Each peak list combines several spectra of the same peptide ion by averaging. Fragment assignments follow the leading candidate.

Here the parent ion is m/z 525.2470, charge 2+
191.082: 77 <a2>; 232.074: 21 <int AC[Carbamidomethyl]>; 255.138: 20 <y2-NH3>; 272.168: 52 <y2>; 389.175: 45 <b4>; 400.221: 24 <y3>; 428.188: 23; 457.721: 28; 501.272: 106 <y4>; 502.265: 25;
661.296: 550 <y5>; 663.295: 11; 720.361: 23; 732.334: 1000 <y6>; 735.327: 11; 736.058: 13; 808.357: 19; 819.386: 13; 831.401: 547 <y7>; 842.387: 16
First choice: SMVAC[Carbamidomethyl]TQPR, 0.99
Elemental formula: C41H72N14O14S2
Calculated mass: 1048.4794 Da
Intensity explained: 93%

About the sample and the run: Material from Zea mays was analysed. The technique used to fragment the peptides was CID.